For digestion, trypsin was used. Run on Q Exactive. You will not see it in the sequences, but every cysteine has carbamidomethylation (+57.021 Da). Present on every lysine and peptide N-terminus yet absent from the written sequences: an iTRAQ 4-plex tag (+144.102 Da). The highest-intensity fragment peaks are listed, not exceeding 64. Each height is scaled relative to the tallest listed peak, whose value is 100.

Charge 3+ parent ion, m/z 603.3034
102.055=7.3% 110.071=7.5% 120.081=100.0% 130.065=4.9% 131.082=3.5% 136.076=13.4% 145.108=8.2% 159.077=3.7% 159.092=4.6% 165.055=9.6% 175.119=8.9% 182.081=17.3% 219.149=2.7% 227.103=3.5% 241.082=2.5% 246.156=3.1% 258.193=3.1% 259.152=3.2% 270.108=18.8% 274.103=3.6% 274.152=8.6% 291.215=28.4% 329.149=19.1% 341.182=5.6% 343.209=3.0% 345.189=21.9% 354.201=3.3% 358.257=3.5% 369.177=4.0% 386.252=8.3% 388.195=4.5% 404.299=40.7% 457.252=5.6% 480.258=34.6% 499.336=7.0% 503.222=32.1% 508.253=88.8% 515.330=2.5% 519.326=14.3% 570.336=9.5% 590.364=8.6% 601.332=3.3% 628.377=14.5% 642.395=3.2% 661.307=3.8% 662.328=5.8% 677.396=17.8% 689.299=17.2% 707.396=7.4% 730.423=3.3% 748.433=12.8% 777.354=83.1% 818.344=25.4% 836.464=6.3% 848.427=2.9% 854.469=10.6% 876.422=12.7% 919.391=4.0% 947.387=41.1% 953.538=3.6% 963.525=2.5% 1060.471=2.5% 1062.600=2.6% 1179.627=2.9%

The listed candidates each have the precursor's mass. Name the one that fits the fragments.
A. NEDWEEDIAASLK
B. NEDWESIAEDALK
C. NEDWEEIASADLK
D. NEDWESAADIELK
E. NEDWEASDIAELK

Which one? C, NEDWEEIASADLK. Per candidate, the matched b and y ions number 8 for A, 8 for B, 13 for C, 7 for D and 7 for E.

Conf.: almost certain
Peak assignments: immonium E at 102.055; whole tag at 145.108; immonium W at 159.092; b1 at 259.152; int SAD at 274.103; y1 at 291.215; b2 at 388.195; y2 at 404.299; b3 at 503.222; y3 at 519.326; y4 at 590.364; a4 at 661.307; y5 at 677.396; b4 at 689.299; y6-H2O at 730.423; y6 at 748.433; b5 at 818.344; a6 at 919.391; b6 at 947.387; b7 at 1060.471